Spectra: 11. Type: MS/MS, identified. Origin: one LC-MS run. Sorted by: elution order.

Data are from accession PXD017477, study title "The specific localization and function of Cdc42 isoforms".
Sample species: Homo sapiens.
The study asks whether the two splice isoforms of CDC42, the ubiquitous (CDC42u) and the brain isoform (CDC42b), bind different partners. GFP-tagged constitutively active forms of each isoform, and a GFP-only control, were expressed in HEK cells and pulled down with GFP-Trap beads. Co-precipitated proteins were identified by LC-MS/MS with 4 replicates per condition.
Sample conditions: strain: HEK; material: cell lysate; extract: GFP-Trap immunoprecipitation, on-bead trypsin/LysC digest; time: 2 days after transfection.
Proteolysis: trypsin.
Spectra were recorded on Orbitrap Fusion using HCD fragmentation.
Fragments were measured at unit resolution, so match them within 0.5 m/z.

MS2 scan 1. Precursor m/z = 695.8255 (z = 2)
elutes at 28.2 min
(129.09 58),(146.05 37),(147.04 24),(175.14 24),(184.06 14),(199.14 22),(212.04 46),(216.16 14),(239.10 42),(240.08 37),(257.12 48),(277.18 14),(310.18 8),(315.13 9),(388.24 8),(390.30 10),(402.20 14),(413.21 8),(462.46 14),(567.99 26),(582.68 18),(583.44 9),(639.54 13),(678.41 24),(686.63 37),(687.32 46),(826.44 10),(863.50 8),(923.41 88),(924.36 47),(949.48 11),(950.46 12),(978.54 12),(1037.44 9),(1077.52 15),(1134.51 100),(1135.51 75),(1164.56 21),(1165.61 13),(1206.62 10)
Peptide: QQPNPGNELCYK (good, 90%)
Labelled peaks:
y1-H2O	129.09
b2-H2O	239.10
b2	257.12
y2	310.18
y3	413.21
y8++	462.46
y10++	567.99
precursor-H2O++	686.63
y7	826.44
y8	923.41
y8 M+1	924.36
a9	950.46
b9	978.54
y9	1037.44
y10	1134.51
y10 M+1	1135.51

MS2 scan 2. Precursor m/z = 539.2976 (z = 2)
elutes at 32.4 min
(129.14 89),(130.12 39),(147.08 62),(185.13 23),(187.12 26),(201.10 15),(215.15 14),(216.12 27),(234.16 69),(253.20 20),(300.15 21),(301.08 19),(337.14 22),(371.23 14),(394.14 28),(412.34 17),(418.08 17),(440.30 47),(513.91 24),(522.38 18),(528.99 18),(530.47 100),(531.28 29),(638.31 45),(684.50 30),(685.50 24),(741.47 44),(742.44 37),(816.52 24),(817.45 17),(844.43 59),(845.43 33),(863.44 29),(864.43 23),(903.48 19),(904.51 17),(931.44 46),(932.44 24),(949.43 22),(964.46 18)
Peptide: LRGLPFGCSK (good, 90%)
Labelled peaks:
y1-H2O	129.14
y1	147.08
y2-H2O	216.12
y2	234.16
b2-NH3	253.20
y3	337.14
b7++	371.23
y4	394.14
a4	412.34
b4	440.30
precursor-H2O++	530.47
y6	638.31
b6	684.50
b7	741.47
b8	844.43
b8 M+1	845.43
a9	903.48
b9	931.44
b9 M+1	932.44
y9	964.46

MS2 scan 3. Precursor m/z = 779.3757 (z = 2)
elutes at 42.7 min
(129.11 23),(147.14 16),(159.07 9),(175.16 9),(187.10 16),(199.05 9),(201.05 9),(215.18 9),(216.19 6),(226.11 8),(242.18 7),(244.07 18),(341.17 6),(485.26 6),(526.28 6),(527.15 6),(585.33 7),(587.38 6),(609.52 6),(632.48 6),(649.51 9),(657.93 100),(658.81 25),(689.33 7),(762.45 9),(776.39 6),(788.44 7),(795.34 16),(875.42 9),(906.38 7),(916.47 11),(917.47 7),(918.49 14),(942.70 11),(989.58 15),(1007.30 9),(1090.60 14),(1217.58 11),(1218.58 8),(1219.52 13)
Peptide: ENPPMNSPCQITVK (good, 90%)
Labelled peaks:
y1-H2O	129.11
y1	147.14
b2-H2O	226.11
b2	244.07
b3	341.17
y11++	609.52
y12++	657.93
y7	788.44
y8	875.42
y9	989.58
y11	1217.58
y11 M+1	1218.58

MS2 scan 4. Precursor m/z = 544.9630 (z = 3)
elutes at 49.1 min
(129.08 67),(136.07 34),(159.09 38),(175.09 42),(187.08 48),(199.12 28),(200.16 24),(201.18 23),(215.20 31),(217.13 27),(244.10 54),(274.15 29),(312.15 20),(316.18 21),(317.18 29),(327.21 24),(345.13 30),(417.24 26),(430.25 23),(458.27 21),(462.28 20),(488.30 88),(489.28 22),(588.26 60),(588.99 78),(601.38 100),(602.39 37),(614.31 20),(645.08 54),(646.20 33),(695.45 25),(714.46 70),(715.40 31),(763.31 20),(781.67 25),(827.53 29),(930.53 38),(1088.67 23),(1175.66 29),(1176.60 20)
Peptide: AGDTLSGTCLLIANKR (good, 90%)
Labelled peaks:
b2	129.08
y1	175.09
b3	244.10
a4	317.18
b4-H2O	327.21
b4	345.13
y3	417.24
a5 or y12+++	430.25
b5	458.27
y4	488.30
y4 M+1	489.28
y11++	588.26
y5	601.38
y5 M+1	602.39
y12++	645.08
y13++	695.45
y6	714.46
y6 M+1	715.40
y15++	781.67
y7	827.53
y8	930.53
y10	1088.67
y11	1175.66
y11 M+1	1176.60

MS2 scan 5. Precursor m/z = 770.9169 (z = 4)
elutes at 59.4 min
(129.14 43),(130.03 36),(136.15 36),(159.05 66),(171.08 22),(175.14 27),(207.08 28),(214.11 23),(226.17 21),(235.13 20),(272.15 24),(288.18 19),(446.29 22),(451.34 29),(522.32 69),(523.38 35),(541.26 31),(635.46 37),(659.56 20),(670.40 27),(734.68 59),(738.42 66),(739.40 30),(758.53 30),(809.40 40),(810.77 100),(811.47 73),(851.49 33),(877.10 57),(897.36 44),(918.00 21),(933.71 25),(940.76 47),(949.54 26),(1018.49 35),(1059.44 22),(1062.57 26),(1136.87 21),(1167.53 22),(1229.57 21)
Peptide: SNKPIHTIILNPHVHLVGDDAACIAYIR (good, 90%)
Labelled peaks:
imm(Y)	136.15
y1	175.14
b4++	214.11
y3++	226.17
y2	288.18
b8++	446.29
y3	451.34
y4	522.32
y5	635.46
b20+++	734.68
y6	738.42
y6 M+1	739.40
y7	809.40
b15++	851.49
y16++	877.10
y25+++	918.00
b21++	1136.87
y11	1167.53

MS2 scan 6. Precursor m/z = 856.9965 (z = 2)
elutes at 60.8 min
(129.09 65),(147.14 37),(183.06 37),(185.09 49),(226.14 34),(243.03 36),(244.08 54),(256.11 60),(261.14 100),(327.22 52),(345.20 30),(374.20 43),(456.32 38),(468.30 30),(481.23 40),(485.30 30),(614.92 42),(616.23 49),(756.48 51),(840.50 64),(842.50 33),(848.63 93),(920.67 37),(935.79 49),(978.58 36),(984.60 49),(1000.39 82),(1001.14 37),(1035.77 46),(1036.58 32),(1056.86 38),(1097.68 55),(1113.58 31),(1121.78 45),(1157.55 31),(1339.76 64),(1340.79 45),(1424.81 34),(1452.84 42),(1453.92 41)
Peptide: IRVVQMLGSLGGQINK (good, 90%)
Matched intensity: 38% | Bond coverage: 7 of 15 | Residues the ladder does not order: I1-V4, Q5-L7, G8-S9, G11-Q13
Labelled peaks:
y1-H2O	129.09
y1	147.14
y2	261.14
y3	374.20
b4	468.30
y4-NH3	485.30
y6	616.23
b7	840.50
b9	984.60
b10	1097.68
b13	1339.76
b13 M+1	1340.79
b14	1452.84
b14 M+1	1453.92

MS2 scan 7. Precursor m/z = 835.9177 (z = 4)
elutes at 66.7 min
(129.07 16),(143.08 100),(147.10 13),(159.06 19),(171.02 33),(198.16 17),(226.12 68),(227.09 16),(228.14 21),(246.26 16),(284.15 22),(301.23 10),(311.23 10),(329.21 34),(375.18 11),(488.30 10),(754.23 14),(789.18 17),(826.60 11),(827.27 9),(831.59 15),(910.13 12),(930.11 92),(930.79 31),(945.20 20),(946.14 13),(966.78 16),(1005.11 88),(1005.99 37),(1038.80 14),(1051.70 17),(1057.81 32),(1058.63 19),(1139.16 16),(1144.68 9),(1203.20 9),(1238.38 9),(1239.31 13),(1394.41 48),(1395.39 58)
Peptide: GIGTPQPDVAKDSWAAELENSSKENEVIEVK (good, 90%)
Matched intensity: 59% | Bond coverage: 11 of 30 | Residues the ladder does not order: G1-I2, P5-Q6, P7-A10, D12-W14, A15-V27
Labelled peaks:
y1-H2O	129.07
a2	143.08
y1	147.10
imm(W)	159.06
b2	171.02
b3	228.14
y2	246.26
a4	301.23
b4-H2O	311.23
b4	329.21
y3	375.18
y4	488.30
precursor-H2O++++	831.59
y25+++	930.11
y17++	945.20
y27+++	1005.11
y29+++	1057.81
y20++	1139.16
y21++	1203.20
y25++	1394.41

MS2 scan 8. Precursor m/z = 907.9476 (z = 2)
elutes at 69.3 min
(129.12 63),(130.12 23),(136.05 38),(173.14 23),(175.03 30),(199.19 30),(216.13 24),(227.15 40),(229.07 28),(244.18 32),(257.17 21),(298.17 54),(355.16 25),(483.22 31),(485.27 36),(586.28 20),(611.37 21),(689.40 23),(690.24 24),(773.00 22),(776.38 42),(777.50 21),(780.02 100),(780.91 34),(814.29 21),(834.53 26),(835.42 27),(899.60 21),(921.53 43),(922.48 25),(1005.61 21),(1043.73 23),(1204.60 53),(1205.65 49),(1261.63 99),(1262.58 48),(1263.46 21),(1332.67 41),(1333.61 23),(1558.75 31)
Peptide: AGQPEAGPWSCSGVILSR (good, 90%)
Labelled peaks:
b2	129.12
y1	175.03
a3	229.07
y2-H2O	244.18
b3	257.17
b5	483.22
b7	611.37
b8-H2O	690.24
y15++	780.02
y8	834.53
y9	921.53
y9 M+1	922.48
y11	1204.60
y11 M+1	1205.65
y12	1261.63
y12 M+1	1262.58
y13	1332.67
y13 M+1	1333.61
y15	1558.75

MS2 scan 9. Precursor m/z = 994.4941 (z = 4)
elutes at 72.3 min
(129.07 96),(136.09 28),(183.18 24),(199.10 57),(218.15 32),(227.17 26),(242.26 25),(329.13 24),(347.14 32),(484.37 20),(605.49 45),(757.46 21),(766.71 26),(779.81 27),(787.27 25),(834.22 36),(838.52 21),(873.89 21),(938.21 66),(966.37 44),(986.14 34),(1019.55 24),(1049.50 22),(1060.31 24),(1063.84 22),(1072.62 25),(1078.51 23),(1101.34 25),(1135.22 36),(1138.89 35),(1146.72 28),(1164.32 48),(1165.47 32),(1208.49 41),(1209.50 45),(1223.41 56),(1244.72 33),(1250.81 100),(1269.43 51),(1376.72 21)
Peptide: ILKEEQELYQKEGLGVNEVHYVDNQDCIDLIEAK (good, 90%)
Labelled peaks:
y1-H2O	129.07
imm(Y)	136.09
a2	199.10
y2	218.15
b2	227.17
y3-H2O	329.13
y3	347.14
b4	484.37
b12-H2O++	757.46
b12++	766.71
b20+++	779.81
b21+++	834.22
b25+++ or b17++	986.14
y9	1019.55
b29+++	1135.22
b9	1146.72
b21++	1250.81
y12	1376.72

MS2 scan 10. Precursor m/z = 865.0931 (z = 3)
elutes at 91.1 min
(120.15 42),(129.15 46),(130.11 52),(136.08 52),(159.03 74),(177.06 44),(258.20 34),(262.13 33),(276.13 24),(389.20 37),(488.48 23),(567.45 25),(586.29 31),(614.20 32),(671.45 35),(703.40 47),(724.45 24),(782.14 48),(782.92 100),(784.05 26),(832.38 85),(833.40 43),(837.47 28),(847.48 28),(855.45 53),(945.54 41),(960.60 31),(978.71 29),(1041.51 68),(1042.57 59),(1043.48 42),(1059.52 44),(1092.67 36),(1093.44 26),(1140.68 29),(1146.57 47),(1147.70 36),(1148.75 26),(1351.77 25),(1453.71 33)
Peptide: KAEGDLGPSWVCGFSNLESQVLEK (good, 90%)
Labelled peaks:
imm(F)	120.15
y1-H2O	129.15
y1-NH3	130.11
imm(W)	159.03
y2-H2O	258.20
y2	276.13
y3	389.20
y4	488.48
b6	614.20
b7	671.45
y6	703.40
b14++	724.45
y7	832.38
y7 M+1	833.40
b9-H2O	837.47
b9	855.45
y8	945.54
b10	1041.51
y9	1059.52
b11	1140.68
y10	1146.57
y10 M+1	1147.70
y13	1453.71

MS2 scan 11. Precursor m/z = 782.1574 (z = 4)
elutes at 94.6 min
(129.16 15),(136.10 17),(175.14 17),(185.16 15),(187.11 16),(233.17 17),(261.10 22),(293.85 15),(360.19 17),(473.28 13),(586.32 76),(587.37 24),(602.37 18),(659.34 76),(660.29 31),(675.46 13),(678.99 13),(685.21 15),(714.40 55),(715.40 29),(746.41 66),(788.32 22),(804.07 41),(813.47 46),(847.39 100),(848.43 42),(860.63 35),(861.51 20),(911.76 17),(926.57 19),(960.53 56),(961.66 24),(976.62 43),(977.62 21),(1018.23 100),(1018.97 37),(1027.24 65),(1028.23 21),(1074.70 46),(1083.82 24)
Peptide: NFGVEKIPQSHIQQICETILTSGENLAR (good, 90%)
Labelled peaks:
y1	175.14
y4	473.28
y5	602.37
y6	659.34
y6 M+1	660.29
b6	675.46
b18+++	685.21
y7	746.41
b7 or b21-H2O+++	788.32
b14++	804.07
y8	847.39
y8 M+1	848.43
b15++	860.63
y9	960.53
y9 M+1	961.66
b17++	976.62
b18-H2O++	1018.23
b18++	1027.24
b19-H2O++	1074.70
b19++	1083.82